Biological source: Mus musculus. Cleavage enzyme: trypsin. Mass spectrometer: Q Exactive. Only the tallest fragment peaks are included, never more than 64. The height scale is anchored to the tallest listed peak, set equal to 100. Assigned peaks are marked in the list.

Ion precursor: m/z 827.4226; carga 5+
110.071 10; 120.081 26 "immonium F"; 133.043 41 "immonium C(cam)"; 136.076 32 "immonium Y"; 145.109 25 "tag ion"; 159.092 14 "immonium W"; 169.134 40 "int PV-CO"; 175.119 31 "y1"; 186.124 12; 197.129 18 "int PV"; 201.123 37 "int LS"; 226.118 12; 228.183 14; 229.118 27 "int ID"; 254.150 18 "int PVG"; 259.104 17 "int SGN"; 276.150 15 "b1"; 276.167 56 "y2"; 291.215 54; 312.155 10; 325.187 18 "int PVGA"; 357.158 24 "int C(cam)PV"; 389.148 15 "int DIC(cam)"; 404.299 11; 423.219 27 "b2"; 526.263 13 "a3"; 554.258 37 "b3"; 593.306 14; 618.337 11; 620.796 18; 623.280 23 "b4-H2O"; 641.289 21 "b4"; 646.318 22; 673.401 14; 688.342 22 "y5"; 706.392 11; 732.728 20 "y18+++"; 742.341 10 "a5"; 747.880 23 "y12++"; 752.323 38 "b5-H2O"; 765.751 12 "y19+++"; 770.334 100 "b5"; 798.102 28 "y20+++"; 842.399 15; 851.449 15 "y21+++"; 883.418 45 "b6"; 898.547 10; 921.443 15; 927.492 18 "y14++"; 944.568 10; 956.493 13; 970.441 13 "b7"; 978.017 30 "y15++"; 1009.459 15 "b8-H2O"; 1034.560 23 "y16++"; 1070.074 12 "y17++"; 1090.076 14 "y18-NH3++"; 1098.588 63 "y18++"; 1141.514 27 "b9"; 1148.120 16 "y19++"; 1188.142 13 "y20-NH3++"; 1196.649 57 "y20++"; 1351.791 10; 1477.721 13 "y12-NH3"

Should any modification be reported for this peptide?
Yes. The peptide carries the following: an iTRAQ 4-plex tag on the N-terminus, carbamidomethylation on C14 and an iTRAQ 4-plex tag on K22.

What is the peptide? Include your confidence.
(itraq4)-MFMSELSGNVIDIC(cam)PVGALTSK(itraq4)PYAFTARPWETR
Assignment confidence: very high